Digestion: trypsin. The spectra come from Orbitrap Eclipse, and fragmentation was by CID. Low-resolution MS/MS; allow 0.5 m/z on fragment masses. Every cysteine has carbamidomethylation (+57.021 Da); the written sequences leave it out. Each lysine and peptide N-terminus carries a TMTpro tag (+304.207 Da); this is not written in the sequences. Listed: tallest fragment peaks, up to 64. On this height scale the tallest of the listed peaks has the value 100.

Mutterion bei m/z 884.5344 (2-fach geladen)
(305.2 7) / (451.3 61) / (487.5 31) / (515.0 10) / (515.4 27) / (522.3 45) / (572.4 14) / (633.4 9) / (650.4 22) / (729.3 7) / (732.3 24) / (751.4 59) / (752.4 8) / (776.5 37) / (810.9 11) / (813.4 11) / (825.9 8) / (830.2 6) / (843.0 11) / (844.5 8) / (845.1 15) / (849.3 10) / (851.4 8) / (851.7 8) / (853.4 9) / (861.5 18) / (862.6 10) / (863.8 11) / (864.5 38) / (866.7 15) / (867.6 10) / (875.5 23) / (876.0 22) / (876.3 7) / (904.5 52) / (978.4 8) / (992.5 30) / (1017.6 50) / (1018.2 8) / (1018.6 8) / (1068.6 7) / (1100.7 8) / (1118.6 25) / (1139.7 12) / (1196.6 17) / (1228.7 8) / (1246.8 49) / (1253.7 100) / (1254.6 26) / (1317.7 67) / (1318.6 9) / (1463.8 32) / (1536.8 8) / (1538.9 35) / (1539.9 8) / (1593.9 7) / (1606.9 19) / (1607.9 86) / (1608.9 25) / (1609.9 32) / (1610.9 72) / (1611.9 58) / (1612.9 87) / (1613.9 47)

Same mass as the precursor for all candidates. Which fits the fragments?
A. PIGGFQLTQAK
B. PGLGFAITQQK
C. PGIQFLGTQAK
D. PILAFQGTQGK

Best fit: A

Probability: 0.99
Identified fragments: y1 at 451.3, y2 at 522.3, y3 at 650.4, y4 at 751.4, y5 at 864.5, y6 at 992.5, y7 at 1139.7, y8 at 1196.6, y9 at 1253.7, b2 at 515.4, b3 at 572.4, b5 at 776.5, b6 at 904.5, b7 at 1017.6, b8 at 1118.6, b9 at 1246.8, b10 at 1317.7, y3-NH3 at 633.4, b9-H2O at 1228.7, a2 at 487.5, precursor-H2O²⁺ at 875.5, y4 iso1 at 752.4, y9 iso1 at 1254.6, b10 iso1 at 1318.6